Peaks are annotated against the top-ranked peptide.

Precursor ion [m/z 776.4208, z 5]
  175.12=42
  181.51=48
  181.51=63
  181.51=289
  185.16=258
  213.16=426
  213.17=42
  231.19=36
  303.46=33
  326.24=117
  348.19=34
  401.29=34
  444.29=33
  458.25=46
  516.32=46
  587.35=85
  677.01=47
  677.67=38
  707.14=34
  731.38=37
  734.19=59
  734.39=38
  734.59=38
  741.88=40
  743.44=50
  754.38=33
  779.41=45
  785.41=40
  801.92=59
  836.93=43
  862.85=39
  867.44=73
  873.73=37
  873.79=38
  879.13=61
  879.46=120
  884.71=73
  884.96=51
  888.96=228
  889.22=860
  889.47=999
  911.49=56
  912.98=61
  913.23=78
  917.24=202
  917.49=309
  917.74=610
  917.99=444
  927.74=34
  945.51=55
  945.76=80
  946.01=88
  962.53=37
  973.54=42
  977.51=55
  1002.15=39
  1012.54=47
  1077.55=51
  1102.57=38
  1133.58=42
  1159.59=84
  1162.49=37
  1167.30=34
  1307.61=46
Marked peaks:
ion	m/z
y1	175.12
y3	401.29
y4	516.32
y5	587.35
y7	743.44
y9	973.54
y10	1102.57
y11	1159.59
y23³⁺	879.13
b2	213.16
b3	326.24
a2	185.16
y23³⁺ isotope	879.46
Peptide: VLLPLLNHDIDHRGPLTQIMWQKGEETGVADLLR
Reliability: probable
Modified residues: none; Molecular formula: C173H281N49O50S; Monoisotopic mass: 3877.0673 Da; Intensity explained: 19%; Bonds covered: 11 of 33; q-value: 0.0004; Taxon: Chlamydomonas reinhardtii; Residues the ladder does not order: V1-L2, P4-D11, H12-K23, E26-T27, G28-V29

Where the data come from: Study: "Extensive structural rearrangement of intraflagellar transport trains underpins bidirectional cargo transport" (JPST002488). Material from Chlamydomonas reinhardtii was analysed. For digestion, trypsin was used. Acquisition was done on Orbitrap Eclipse.